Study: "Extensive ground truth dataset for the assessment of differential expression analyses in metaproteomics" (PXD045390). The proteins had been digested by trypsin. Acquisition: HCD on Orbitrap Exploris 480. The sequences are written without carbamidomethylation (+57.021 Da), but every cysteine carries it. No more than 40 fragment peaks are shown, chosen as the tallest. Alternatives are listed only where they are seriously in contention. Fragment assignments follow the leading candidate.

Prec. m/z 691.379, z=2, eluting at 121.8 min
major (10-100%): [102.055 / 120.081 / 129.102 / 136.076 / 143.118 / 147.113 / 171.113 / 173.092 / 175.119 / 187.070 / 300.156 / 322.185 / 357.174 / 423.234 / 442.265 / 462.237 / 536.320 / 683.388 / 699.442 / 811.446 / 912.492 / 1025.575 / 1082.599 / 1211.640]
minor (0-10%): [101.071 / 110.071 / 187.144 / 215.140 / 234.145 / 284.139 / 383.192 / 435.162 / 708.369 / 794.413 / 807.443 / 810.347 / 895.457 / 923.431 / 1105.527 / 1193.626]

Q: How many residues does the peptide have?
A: It has 12 residues.

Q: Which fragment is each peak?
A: 175.119 = y1, 322.185 = y2, 423.234 = y3, 536.320 = y4, 683.388 = y5, 811.446 = y6, 912.492 = y7, 1025.575 = y8, 1082.599 = y9, 1211.640 = y10, 171.113 = b2, 300.156 = b3, 357.174 = b4, 794.413 = y6-17, 1193.626 = y10-18, 143.118 = a2, 187.070 = int(EG), 187.144 = int(LT-28), 215.140 = int(LT), 101.071 = Q immonium, 102.055 = E immonium, 120.081 = F immonium

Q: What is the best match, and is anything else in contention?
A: GLEGLTQFLTFR, 99%